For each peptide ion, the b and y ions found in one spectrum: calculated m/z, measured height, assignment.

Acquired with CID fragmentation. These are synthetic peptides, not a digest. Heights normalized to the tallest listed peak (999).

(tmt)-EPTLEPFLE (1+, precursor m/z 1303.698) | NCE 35
505.27 (70) y4
557.31 (70) b3
670.40 (170) b4
799.44 (999) b5
896.49 (30) b6
945.49 (190) y8
1043.56 (210) b7
1156.65 (400) b8

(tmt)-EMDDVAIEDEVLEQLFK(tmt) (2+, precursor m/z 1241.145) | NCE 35
359.21 (100) b1
376.28 (140) y1
490.25 (60) b2
523.34 (310) y2
605.28 (440) b3
636.43 (60) y3
720.31 (969) b4
764.49 (190) y4
819.38 (250) b5
890.41 (549) b6
893.53 (310) y5
996.52 (140) y15^2
1003.50 (509) b7
1006.61 (430) y6
1105.68 (999) y7
1132.54 (320) b8
1234.72 (50) y8
1247.57 (60) b9
1349.75 (450) y9
1376.61 (290) b10
1475.68 (240) b11
1478.79 (210) y10
1588.76 (90) b12
1591.88 (70) y11
1662.92 (400) y12
1717.80 (60) b13
1761.98 (430) y13
1845.86 (170) b14
1877.01 (400) y14

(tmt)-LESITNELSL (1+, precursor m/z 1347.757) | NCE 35
472.30 (120) b2
559.33 (150) b3
672.41 (220) b4
773.46 (160) b5
887.50 (230) b6
1016.55 (999) b7
1129.63 (989) b8
1216.66 (539) b9

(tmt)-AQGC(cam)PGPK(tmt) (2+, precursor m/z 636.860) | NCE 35
301.21 (145) b1
314.21 (15) y4^2
376.28 (80) y1
394.22 (3) y5^2
422.73 (6) y6^2
429.27 (192) b2
473.33 (244) y2
486.29 (142) b3
530.35 (102) y3
627.40 (999) y4
646.32 (309) b4
743.37 (31) b5
787.43 (68) y5
800.39 (139) b6
844.45 (207) y6
897.45 (12) b7
972.51 (105) y7

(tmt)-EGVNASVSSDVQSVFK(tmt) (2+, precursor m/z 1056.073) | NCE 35
359.21 (150) b1
376.28 (320) y1
416.23 (150) b2
515.30 (290) b3
523.34 (579) y2
613.33 (10) y9^2
622.41 (210) y3
629.35 (420) b4
700.38 (370) b5
706.39 (20) y11^2
709.44 (470) y4
741.90 (30) y12^2
787.41 (549) b6
798.93 (10) y13^2
837.50 (320) y5
848.46 (30) y14^2
876.97 (30) y15^2
886.48 (549) b7
936.57 (999) y6
973.52 (280) b8
1060.55 (20) b9
1138.63 (220) y8
1175.57 (969) b10
1225.66 (839) y9
1274.64 (250) b11
1324.73 (210) y10
1402.70 (260) b12
1411.76 (410) y11
1482.80 (190) y12
1489.73 (130) b13
1588.80 (140) b14
1596.84 (240) y13
1695.91 (20) y14
1735.87 (210) b15
1752.93 (130) y15

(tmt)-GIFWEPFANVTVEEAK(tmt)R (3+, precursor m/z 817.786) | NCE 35
287.19 (80) b1
302.21 (60) y3^2
400.28 (150) b2
431.25 (50) y5^2
480.79 (30) y6^2
531.31 (50) y7^2
532.38 (40) y2
547.34 (180) b3
580.85 (40) y8^2
603.41 (70) y3
637.87 (60) y9^2
673.39 (80) y10^2
732.46 (70) y4
733.42 (210) b4
746.92 (40) y11^2
795.45 (999) y12^2
861.50 (130) y5
862.47 (959) b5
953.01 (290) y14^2
959.52 (10) b6
960.57 (90) y6
1026.54 (420) y15^2
1061.62 (240) y7
1083.08 (80) y16^2
1106.59 (70) b7
1139.12 (140) b16^2
1160.68 (40) y8
1177.62 (70) b8
1274.73 (70) y9
1291.67 (60) b9
1345.76 (30) y10
1390.74 (30) b10
1491.78 (10) b11
1492.83 (10) y11
1589.88 (80) y12
1590.85 (80) b12
1718.93 (10) y13
1719.89 (30) b13
1848.94 (20) b14

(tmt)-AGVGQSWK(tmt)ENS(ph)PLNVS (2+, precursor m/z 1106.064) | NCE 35
457.30 (80) b3
514.32 (30) b4
529.30 (120) y5
636.88 (30) b8^2
642.38 (120) b5
696.30 (20) y6
701.40 (90) b9^2
729.41 (130) b6
758.42 (90) b10^2
785.38 (20) y11^2
810.34 (50) y7
849.41 (10) y12^2
877.92 (50) y13^2
890.45 (30) b12^2
915.49 (80) b7
939.38 (60) y8
946.99 (190) b13^2
955.96 (140) y15^2
1004.01 (999) b14^2
1053.54 (829) b15^2
1272.75 (110) b8
1401.79 (80) b9
1482.72 (20) y10
1569.75 (20) y11
1910.92 (10) y15

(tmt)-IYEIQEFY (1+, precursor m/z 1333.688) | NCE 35
506.32 (90) b2
635.36 (450) b3
748.44 (350) b4
876.50 (450) b5
1005.55 (999) b6
1152.61 (859) b7

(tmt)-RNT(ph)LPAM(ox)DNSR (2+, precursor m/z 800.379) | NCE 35
376.19 (410) y3
386.27 (130) b1
403.68 (20) y7^2
460.22 (30) y8^2
491.22 (90) y4
500.31 (140) b2
555.27 (20) b7^2
612.79 (10) b8^2
638.26 (60) y5
681.33 (509) b3
709.29 (100) y6
713.32 (180) b10^2
806.35 (320) y7
891.47 (10) b5
919.43 (999) y8
962.50 (40) b6
1100.44 (80) y9
1109.54 (80) b7
1214.49 (80) y10
1224.56 (320) b8
1338.61 (20) b9
1425.64 (20) b10

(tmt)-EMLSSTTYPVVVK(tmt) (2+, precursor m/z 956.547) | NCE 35
359.21 (190) b1
376.28 (300) y1
475.34 (300) y2
490.25 (260) b2
574.41 (270) y3
603.34 (300) b3
673.48 (50) y4
690.37 (230) b4
770.53 (999) y5
777.40 (150) b5
878.45 (210) b6
933.60 (280) y6
979.50 (220) b7
1034.64 (200) y7
1135.69 (150) y8
1142.56 (390) b8
1222.72 (180) y9
1239.61 (20) b9
1309.76 (280) y10
1338.68 (140) b10
1422.84 (90) y11
1437.75 (110) b11
1536.82 (110) b12
1553.88 (80) y12

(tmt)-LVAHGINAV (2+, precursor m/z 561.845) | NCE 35
303.17 (40) y3
325.71 (100) b4^2
343.25 (20) b1
354.22 (250) b5^2
410.77 (160) b6^2
442.32 (40) b2
467.79 (699) b7^2
473.27 (20) y5
503.31 (999) b8^2
513.36 (180) b3
610.33 (40) y6
650.42 (240) b4
681.37 (10) y7
707.44 (70) b5
820.52 (190) b6

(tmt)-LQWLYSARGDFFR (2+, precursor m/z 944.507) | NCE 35
322.19 (10) y2
343.25 (90) b1
434.72 (10) y7^2
469.26 (699) y3
471.31 (210) b2
584.28 (30) y4
616.31 (20) y10^2
624.36 (60) b8^2
641.30 (120) y5
652.87 (10) b9^2
657.39 (200) b3
709.35 (30) y11^2
710.38 (420) b10^2
770.48 (280) b4
773.38 (40) y12^2
783.92 (70) b11^2
797.41 (20) y6
857.45 (240) b12^2
868.44 (70) y7
933.54 (80) b5
955.47 (20) y8
1020.57 (90) b6
1091.61 (60) b7
1118.54 (40) y9
1231.62 (60) y10
1247.71 (110) b8
1304.73 (20) b9
1417.70 (30) y11
1419.76 (999) b10
1545.76 (20) y12
1566.83 (20) b11
1713.90 (140) b12

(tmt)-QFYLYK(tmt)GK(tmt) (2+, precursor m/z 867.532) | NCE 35
358.23 (180) b1
376.28 (330) y1
433.30 (899) y2
477.31 (140) y4^2
505.30 (450) b2
533.85 (80) y5^2
615.39 (60) y6^2
651.39 (400) b6^2
668.36 (440) b3
679.90 (170) b7^2
688.92 (529) y7^2
781.44 (599) b4
790.56 (999) y3
944.51 (519) b5
953.62 (440) y4
1066.70 (380) y5
1229.77 (450) y6
1301.77 (320) b6
1358.79 (170) b7
1376.83 (749) y7